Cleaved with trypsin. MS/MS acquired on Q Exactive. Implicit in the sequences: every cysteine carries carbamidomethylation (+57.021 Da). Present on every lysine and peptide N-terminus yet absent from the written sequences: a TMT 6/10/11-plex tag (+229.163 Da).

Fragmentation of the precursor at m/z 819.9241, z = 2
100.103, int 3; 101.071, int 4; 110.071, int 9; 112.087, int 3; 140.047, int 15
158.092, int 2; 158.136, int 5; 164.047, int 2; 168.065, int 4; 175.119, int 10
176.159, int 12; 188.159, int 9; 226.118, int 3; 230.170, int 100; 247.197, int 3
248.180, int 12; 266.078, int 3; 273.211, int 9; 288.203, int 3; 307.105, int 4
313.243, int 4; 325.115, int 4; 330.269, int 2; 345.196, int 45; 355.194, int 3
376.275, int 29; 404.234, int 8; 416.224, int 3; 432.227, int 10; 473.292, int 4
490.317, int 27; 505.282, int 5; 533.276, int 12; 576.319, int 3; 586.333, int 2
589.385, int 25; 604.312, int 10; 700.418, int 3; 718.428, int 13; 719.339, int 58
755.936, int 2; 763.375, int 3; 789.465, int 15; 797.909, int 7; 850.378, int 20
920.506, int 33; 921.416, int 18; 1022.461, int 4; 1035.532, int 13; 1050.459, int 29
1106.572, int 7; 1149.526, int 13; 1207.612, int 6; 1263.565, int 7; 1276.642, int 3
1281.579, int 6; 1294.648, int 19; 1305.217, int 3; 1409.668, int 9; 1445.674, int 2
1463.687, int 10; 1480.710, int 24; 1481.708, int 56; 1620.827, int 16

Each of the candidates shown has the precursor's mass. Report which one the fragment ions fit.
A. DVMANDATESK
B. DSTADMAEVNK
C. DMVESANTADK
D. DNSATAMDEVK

B, which is DSTADMAEVNK. b and y ions matched to peaks: 4 for A, 20 for B, 4 for C and 4 for D.

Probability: 0.99
Fragment annotation: 230.170 is cleaved tag, 345.196 is b(1), 376.275 is y(1), 404.234 is a(2), 432.227 is b(2), 473.292 is y(2)-NH3, 490.317 is y(2), 505.282 is a(3), 533.276 is b(3), 576.319 is a(4), 589.385 is y(3), 604.312 is b(4), 700.418 is y(4)-H2O, 718.428 is y(4), 719.339 is b(5), 789.465 is y(5), 850.378 is b(6), 920.506 is y(6), 921.416 is b(7), 1022.461 is a(8), 1035.532 is y(7), 1050.459 is b(8), 1106.572 is y(8), 1149.526 is b(9), 1207.612 is y(9), 1263.565 is b(10), 1276.642 is y(10)-H2O, 1294.648 is y(10)